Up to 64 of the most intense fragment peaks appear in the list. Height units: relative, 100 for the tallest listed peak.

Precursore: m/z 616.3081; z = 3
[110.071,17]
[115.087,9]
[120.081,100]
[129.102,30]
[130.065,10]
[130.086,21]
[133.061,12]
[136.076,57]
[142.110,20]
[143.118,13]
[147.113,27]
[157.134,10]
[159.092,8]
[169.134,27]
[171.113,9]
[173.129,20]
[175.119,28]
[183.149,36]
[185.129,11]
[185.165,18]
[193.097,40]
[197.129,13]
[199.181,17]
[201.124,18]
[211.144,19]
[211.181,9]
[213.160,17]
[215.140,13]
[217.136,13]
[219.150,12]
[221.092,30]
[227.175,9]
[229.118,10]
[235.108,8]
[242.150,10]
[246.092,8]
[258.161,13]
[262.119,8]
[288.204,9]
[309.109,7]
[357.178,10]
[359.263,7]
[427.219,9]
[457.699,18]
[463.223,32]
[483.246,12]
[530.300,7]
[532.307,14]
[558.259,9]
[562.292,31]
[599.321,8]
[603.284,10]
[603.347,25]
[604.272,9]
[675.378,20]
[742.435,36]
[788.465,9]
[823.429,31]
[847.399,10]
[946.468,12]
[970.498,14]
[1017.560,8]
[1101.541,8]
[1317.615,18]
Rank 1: GYVPLSEMFGYATE[Methyl]LR
Certainty: probable
PTMs: methylation on E14; Molecular formula: C85H127N19O25S; Calculated mass: 1845.8971 Da; Cleavages seen: 9 of 15; Residues whose order the peaks leave open: G1-Y2, V3-L5, S6-E7, G10-Y11, T13-E14
Assignments: imm. F = 120.081, imm. Y = 136.076, y1 = 175.119, a2 = 193.097, b2 = 221.092, y2 = 288.204, int. PLSE = 427.219, b5 = 530.300, y4 = 532.307, int. PLSEM = 558.259, b6-H2O = 599.321, y5 = 603.347, y7 = 823.429, y8 = 970.498, y9 = 1101.541, y11 = 1317.615

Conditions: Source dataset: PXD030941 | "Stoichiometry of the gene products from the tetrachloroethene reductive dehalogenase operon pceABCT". Taxonomy: Dehalobacter restrictus. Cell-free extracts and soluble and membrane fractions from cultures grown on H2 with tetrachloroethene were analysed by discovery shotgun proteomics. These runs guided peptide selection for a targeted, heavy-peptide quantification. The enzyme used for digestion was trypsin. Fragmentation: HCD; instrument: Orbitrap Exploris 480.